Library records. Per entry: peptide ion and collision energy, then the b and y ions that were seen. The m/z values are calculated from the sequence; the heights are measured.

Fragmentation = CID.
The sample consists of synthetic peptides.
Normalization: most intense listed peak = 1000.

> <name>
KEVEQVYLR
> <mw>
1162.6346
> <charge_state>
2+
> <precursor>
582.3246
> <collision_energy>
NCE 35
       mz rel. int. annotation
=============================
  175.119        40        y1
  258.145        70        b2
  275.671         1    y4(2+)
  288.203        61        y2
  357.195       102    b6(2+)
  357.213       102        b3
  404.222         6    y6(2+)
  438.727         4    b7(2+)
  451.266       275        y3
  453.756         6    y7(2+)
  486.256        97        b4
  495.269         1    b8(2+)
  518.277         8    y8(2+)
  550.335       197        y4
  614.314        17        b5
  678.393       440        y5
  713.383        83        b6
  807.436       503        y6
  876.446        64        b7
  906.504      1000        y7
  989.530       104        b8
 1035.547       961        y8
//

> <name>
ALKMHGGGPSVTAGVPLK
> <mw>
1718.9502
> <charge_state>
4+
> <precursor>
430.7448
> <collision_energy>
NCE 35
       mz rel. int. annotation
=============================
  147.113        22        y1
  157.115        40    b3(2+)
  179.128        11    y3(2+)
  185.128        46        b2
  194.446         3    b5(3+)
  213.453        13    b6(3+)
  251.467         9    b8(3+)
  257.173        14    y5(2+)
  260.197         9        y2
  291.165        30    b5(2+)
  292.692       127    y6(2+)
  312.829        37   b10(3+)
  319.676         9    b6(2+)
  343.216       591    y7(2+)
  348.187        21    b7(2+)
  357.250       200        y3
  376.697        13    b8(2+)
  379.534       428   b12(3+)
  392.750        21    y8(2+)
  403.213        91   b13(3+)
  422.220       521   b14(3+)
  425.224        39    b9(2+)
  426.238        10   y14(3+)
  436.266         5    y9(2+)
  444.264        12        b4
  455.243       105   b15(3+)
  456.318        74        y4
  468.740       191   b10(2+)
  469.919        31   y15(3+)
  487.594        38   b16(3+)
  512.617        45   y16(3+)
  513.303       639   y11(2+)
  513.340       639        y5
  518.274      1000   b11(2+)
  525.289        59   b17(3+)
  541.814        30   y12(2+)
  550.312        13   y17(3+)
  568.798       283   b12(2+)
  570.325        66   y13(2+)
  581.323        22        b5
  584.377       264        y6
  604.316        22   b13(2+)
  632.827       155   b14(2+)
  638.344         3        b6
  682.361        21   b15(2+)
  685.424       100        y7
  695.366         6        b7
  704.374         2   y15(2+)
  752.387         6        b8
  768.422         1   y16(2+)
  787.430         1   b17(2+)
  824.964         1   y17(2+)
  936.472         1       b10
//

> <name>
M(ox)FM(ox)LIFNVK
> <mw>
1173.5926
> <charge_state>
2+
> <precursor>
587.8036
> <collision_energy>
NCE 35
       mz rel. int. annotation
=============================
  246.181        97        y2
  254.150        15    y4(2+)
  295.111       226        b2
  360.224       401        y3
  367.234        20    y6(2+)
  440.752        70    y7(2+)
  442.146       344        b3
  507.293      1000        y4
  514.286        99    y8(2+)
  555.231       198        b4
  620.377       339        y5
  668.315       417        b5
  733.461       427        y6
  815.383       162        b6
  880.496       458        y7
  929.426       103        b7
 1027.564        86        y8
 1028.494       182        b8
//

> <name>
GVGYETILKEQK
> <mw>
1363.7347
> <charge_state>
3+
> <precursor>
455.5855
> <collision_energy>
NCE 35
       mz rel. int. annotation
=============================
  147.113         1        y1
  157.097        67        b2
  214.119         5        b3
  266.658         1    y4(2+)
  275.171         5        y2
  323.200         1    y5(2+)
  377.182         5        b4
  379.742         2    y6(2+)
  430.266         5    y7(2+)
  481.271         1    b9(2+)
  494.787        33    y8(2+)
  506.225         2        b5
  532.309         1        y4
  545.793         5   b10(2+)
  576.319        48    y9(2+)
  604.830      1000   y10(2+)
  607.272         3        b6
  609.822         3   b11(2+)
  645.393         1        y5
  720.356         1        b7
  758.477         1        y6
  833.440         1        b8
  961.535         1        b9
  988.567         1        y8
//

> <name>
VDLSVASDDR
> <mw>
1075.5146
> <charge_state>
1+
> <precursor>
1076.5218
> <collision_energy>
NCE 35
       mz rel. int. annotation
=============================
  328.187         1        b3
  405.173         5        y3
  415.219         3        b4
  492.205         4        y4
  514.287         3        b5
  563.242         9        y5
  585.324         4        b6
  662.310         9        y6
  672.356         1        b7
  749.342        14        y7
  787.383         2        b8
  862.427      1000        y8
  902.410         4        b9
  977.453         5        y9
//

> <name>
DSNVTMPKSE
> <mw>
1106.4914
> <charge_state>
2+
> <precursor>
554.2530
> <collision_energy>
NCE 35
       mz rel. int. annotation
=============================
  203.066        14        b2
  235.092        26        y2
  296.144         7    y5(2+)
  317.109        78        b3
  363.187        34        y3
  396.202         8    y7(2+)
  416.178       305        b4
  437.210        16    b8(2+)
  453.223        49    y8(2+)
  460.240       547        y4
  480.726       425    b9(2+)
  496.740      1000    y9(2+)
  517.225       106        b5
  591.281       145        y5
  648.266       256        b6
  692.328       630        y6
  745.319        30        b7
  791.397        39        y7
  873.413        25        b8
  905.440        27        y8
  960.445        68        b9
  992.472         2        y9
//

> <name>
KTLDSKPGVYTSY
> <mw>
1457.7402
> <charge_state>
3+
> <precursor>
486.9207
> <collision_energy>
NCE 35
       mz rel. int. annotation
=============================
  172.121         1    b3(2+)
  182.081       116        y1
  229.634         1    b4(2+)
  230.150         2        b2
  269.113        32        y2
  273.150         1    b5(2+)
  337.198        18    b6(2+)
  343.234         4        b3
  370.161         6        y3
  385.724         2    b7(2+)
  414.235         4    b8(2+)
  458.261        13        b4
  463.769        37    b9(2+)
  501.251         2    y9(2+)
  533.224        26        y4
  545.293        38        b5
  545.301        38   b10(2+)
  558.764         3   y10(2+)
  595.824       102   b11(2+)
  615.306         1   y11(2+)
  639.340      1000   b12(2+)
  665.830         5   y12(2+)
  673.388         3        b6
  689.314         2        y6
  770.441         1        b7
  786.367        14        y7
  827.462         1        b8
  914.462         1        y8
  926.531         1        b9
 1001.494         1        y9
 1089.594         1       b10
 1116.521         1       y10
//

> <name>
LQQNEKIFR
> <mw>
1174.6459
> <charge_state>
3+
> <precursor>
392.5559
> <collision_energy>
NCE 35
       mz rel. int. annotation
=============================
  161.597         1    y2(2+)
  175.119        15        y1
  218.139        17    y3(2+)
  242.150       296        b2
  282.187        24    y4(2+)
  322.187        65        y2
  370.208        24        b3
  371.198        20    b6(2+)
  403.730        48    y6(2+)
  427.740         3    b7(2+)
  435.271        91        y3
  467.759      1000    y7(2+)
  484.251         9        b4
  501.274         7    b8(2+)
  531.788       460    y8(2+)
  563.366        16        y4
  613.294        17        b5
  692.409         4        y5
  741.389         3        b6
  806.452         2        y6
//

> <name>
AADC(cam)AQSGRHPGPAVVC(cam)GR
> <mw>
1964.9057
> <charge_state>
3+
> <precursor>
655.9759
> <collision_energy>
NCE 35
       mz rel. int. annotation
=============================
  232.140        22        y2
  246.123         5    y4(2+)
  258.108        21        b3
  331.176         4    y6(2+)
  379.703       343    y7(2+)
  392.171        77        y3
  408.213        35    y8(2+)
  418.139        38        b4
  456.740      1000    y9(2+)
  459.198        15    b9(2+)
  489.176        48        b5
  491.239       245        y4
  525.269        28   y10(2+)
  527.728       221   b10(2+)
  576.254        60   b11(2+)
  590.308       261        y5
  603.320        63   y11(2+)
  604.765       373   b12(2+)
  617.235        59        b6
  631.830       345   y12(2+)
  661.345        79        y6
  675.346       247   y13(2+)
  688.810        33   b14(2+)
  704.267        19        b7
  738.344        51   b15(2+)
  739.376       257   y14(2+)
  758.398       394        y7
  761.288         7        b8
  774.894       308   y15(2+)
  787.878        39   b16(2+)
  815.419       234        y8
  854.910       116   y16(2+)
  867.894        16   b17(2+)
  896.404        31   b18(2+)
  912.423       503   y17(2+)
  912.472       503        y9
  917.389       103        b9
  947.942         6   y18(2+)
 1049.531        21       y10
 1054.448       773       b10
 1205.632         1       y11
 1208.523        12       b12
 1305.575         1       b13
//

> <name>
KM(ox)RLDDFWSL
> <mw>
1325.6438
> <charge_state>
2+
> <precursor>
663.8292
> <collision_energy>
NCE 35
       mz rel. int. annotation
=============================
  219.134        62        y2
  276.138         8        b2
  330.679         3    b5(2+)
  388.192        49    b6(2+)
  405.213        79        y3
  432.239        34        b3
  461.726        34    b7(2+)
  526.264         8    y8(2+)
  552.282       167        y4
  554.766      1000    b8(2+)
  598.282       814    b9(2+)
  599.782        34    y9(2+)
  667.309         4        y5
  775.377       483        b6
  782.336         6        y6
  895.420        11        y7
  922.445       198        b7
 1051.521        33        y8
 1108.524       121        b8
 1195.556         5        b9
 1198.556        95        y9
//

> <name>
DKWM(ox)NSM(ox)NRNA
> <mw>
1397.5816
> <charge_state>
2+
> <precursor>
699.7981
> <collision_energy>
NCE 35
       mz rel. int. annotation
=============================
  204.098         3        y2
  244.129        40        b2
  311.142         3    y5(2+)
  360.199         3        y3
  430.208        12        b3
  463.181        19    b7(2+)
  485.197        67    y8(2+)
  520.202        17    b8(2+)
  577.244        72        b4
  578.237        41    y9(2+)
  598.253       157    b9(2+)
  621.277        65        y5
  642.285       947   y10(2+)
  655.274      1000   b10(2+)
  708.309        22        y6
  778.319        28        b6
  822.352         3        y7
  925.354         5        b7
  969.388        48        y8
 1039.397         8        b8
 1155.467        44        y9
 1195.498         5        b9
//